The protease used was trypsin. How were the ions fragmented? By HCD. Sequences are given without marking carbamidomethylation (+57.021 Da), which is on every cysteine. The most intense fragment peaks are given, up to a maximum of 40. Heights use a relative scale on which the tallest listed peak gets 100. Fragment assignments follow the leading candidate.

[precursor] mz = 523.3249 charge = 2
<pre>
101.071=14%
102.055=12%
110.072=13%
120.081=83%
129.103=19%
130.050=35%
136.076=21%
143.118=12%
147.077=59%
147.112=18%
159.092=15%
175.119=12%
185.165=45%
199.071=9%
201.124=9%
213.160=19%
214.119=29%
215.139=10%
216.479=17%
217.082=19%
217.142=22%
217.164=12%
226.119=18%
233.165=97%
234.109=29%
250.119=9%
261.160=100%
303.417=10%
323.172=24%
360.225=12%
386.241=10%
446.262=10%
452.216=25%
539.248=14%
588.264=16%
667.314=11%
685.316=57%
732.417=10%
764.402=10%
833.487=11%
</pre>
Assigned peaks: y2+ (261.160), immonium F (120.081), a2+ (185.165), b2+ (213.160), y1-H2O+ (129.103), y1+ (147.112), immonium Q (101.071), y3+ (360.225), y7+ (833.487)
ID: VIVQFVVNK (0.95)
PTMs: none
Formula: C50H84N12O12
Theoretical neutral mass: 1044.6332 Da
Precursor mass error: +2.0 ppm
Explained intensity: 33%